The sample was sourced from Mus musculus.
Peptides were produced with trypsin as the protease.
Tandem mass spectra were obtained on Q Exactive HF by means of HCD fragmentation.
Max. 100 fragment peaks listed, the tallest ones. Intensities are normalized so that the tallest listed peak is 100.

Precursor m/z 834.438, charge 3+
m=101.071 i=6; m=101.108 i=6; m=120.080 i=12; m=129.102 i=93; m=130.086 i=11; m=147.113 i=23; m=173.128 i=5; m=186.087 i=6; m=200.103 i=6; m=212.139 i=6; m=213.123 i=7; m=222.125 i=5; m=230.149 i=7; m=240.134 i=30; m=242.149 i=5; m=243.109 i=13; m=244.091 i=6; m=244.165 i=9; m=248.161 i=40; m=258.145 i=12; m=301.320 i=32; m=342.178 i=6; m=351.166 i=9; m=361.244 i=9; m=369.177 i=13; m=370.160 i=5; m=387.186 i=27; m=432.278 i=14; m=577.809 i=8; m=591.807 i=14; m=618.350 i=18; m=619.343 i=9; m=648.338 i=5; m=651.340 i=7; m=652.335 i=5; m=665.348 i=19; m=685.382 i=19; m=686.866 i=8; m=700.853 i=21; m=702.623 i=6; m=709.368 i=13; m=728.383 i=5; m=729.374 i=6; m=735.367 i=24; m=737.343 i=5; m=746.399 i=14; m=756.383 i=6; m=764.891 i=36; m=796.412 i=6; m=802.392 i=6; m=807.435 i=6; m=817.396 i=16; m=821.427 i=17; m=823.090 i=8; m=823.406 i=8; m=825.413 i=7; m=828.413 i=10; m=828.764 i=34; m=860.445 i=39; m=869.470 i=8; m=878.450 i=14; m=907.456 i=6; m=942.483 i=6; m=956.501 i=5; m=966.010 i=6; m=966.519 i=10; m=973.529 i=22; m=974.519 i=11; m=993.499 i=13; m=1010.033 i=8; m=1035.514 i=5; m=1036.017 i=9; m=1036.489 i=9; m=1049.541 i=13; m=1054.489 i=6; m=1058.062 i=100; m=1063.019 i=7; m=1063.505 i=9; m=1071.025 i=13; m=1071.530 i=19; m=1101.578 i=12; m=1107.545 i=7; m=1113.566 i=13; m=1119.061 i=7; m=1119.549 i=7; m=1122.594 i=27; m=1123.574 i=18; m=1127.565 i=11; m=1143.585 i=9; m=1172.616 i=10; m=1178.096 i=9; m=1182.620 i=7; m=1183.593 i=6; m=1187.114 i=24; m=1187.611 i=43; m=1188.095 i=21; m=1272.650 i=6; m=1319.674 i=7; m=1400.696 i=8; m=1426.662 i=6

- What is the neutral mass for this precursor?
  Take the m/z, subtract 1.00728, multiply what remains by 3, and you get 2500.292 Da.

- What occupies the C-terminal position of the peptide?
  K, that is, lysine.

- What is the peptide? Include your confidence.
  1. KEEPSPSRSALFAQLNQGEAITK (almost certain, 99%)

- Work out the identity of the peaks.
  y1 at 147.11; y2 at 248.16; y3 at 361.24; y4 at 432.28; y6 at 618.35; y7 at 746.40; y8 at 860.45; y9 at 973.53; y10 at 1101.58; y11 at 1172.62; y12 at 1319.67; y18++ at 966.01; y20++ at 1058.06; y21++ at 1122.59; y22++ at 1187.11; b2 at 258.15; b3 at 387.19; b11 at 1182.62; b11++ at 591.81; b12++ at 665.35; b13 at 1400.70; b13++ at 700.85; b14++ at 764.89; b15++ at 821.43; b16++ at 878.45; b17++ at 942.48; b19++ at 1035.51; b20++ at 1071.03; b21++ at 1127.57; b22++ at 1178.10; y1-H2O at 129.10; y1-NH3 at 130.09; y7-H2O at 728.38; y7-NH3 at 729.37; y9-NH3 at 956.50; y11-H2O++ at 577.81; y12-H2O++ at 651.34; y20-NH3++ at 1049.54; y21-H2O++ at 1113.57; b2-H2O at 240.13; b3-H2O at 369.18; b3-NH3 at 370.16; b7-H2O at 737.34; b14-NH3++ at 756.38; b21-NH3++ at 1119.06; a1 at 101.11; a2 at 230.15; precursor-NH3+++ at 828.76; int. QG at 186.09; int. AQ at 200.10; int. QL at 242.15; int. NQ at 243.11; imm. Q at 101.07; imm. F at 120.08; y18++ isotope at 966.52; b19++ isotope at 1036.02; b20++ isotope at 1071.53; y22++ isotope at 1187.61